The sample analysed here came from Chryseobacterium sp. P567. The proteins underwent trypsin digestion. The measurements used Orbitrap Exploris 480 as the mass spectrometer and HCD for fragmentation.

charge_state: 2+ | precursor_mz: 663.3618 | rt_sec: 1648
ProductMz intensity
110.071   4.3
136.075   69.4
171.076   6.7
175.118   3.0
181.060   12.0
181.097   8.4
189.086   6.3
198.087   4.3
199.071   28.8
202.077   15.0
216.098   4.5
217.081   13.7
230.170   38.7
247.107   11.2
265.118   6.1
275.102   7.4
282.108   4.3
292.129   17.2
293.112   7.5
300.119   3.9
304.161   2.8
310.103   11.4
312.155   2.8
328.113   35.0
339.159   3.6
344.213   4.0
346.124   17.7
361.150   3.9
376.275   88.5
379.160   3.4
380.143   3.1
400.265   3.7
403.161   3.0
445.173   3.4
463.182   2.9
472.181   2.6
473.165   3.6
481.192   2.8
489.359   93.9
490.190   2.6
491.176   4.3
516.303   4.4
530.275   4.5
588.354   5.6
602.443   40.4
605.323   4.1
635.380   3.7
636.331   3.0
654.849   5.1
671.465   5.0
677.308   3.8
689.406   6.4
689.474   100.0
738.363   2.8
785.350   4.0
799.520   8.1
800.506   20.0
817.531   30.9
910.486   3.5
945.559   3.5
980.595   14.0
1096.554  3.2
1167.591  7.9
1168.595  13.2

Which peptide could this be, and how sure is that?
ESEYQSLLK[TMT6plex]
Assignment confidence: very strong
Other contenders: none in contention

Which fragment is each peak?
136.075  imm Y
189.086  a2
198.087  int QS-H2O
199.071  b2-H2O
216.098  int QS
217.081  b2
230.170  cleaved tag
265.118  int EY-CO
275.102  int EY-H2O
292.129  int YQ
293.112  int EY
328.113  b3-H2O
346.124  b3
361.150  int YQS-H2O
376.275  y1
379.160  int YQS
380.143  int SEY
400.265  y5-H2O++
489.359  y2
491.176  b4-H2O
602.443  y3
654.849  precursor-NH3++
671.465  y4-H2O
689.474  y4
799.520  y5-H2O
800.506  y5-NH3
817.531  y5
980.595  y6

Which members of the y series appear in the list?
y1, y2, y3, y4, y5 and y6.

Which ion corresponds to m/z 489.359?
The ion y2 gives the peak at m/z 489.359; it corresponds to the last 2 residues (LK), charge 1+.

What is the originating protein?
Lipocalin-like domain-containing protein (EU348_03640, A0A411DIX6, Chryseobacterium indologenes), residues 46 to 54; number of other genes with the same peptide: 3.